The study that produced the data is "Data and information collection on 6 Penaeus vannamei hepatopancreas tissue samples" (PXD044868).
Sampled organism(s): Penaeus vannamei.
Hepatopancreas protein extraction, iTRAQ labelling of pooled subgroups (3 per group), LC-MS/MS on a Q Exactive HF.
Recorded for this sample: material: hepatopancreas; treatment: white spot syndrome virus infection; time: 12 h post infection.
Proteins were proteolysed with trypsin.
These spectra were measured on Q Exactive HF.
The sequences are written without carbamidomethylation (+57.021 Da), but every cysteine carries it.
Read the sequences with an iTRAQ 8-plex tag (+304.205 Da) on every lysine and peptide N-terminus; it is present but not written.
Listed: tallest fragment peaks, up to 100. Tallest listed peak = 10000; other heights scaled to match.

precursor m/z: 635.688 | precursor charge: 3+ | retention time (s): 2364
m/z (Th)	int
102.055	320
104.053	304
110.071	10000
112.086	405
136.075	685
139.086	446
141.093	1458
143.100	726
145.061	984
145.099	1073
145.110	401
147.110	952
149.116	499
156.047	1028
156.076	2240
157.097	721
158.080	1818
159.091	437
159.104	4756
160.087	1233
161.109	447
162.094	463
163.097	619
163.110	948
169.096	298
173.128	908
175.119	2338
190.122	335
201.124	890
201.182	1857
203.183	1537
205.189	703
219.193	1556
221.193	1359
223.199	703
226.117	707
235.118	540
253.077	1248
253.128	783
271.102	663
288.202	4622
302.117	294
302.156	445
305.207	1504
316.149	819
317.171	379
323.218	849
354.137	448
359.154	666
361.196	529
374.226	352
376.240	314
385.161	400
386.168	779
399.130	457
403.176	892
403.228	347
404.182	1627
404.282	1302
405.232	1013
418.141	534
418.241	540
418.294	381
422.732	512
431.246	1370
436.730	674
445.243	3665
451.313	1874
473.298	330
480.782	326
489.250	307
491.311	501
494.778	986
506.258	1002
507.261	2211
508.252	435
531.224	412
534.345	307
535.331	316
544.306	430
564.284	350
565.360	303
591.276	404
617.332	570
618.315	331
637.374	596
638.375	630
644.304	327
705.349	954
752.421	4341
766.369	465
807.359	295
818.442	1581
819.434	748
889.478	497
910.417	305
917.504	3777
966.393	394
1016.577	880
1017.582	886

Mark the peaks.
imm(H) = 110.071; imm(R-NH3) = 112.086; y(1) = 175.119; y(2) = 288.202; y(3) = 403.228; b(1) = 404.282; b(5)-NH3++ = 436.730; b(5)++ = 445.243; b(2)-H2O = 473.298; b(2) = 491.311; b(6)++ = 494.778; b(7)++ = 544.306; y(5) = 618.315; b(3) = 638.375; y(6) = 705.349; b(4) = 752.421; y(7) = 818.442; b(5) = 889.478; y(8) = 917.504; y(9) = 1016.577; y(9) isotope = 1017.582

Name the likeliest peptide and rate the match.
VSFNHVVISNTDLR [near certain]

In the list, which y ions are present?
y1, y2, y3, y5, y6, y7, y8 and y9.

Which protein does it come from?
Oplophorus-luciferin 2-monooxygenase non-catalytic subunit (C7M84_006062, A0A423TG08), residues 110 to 123.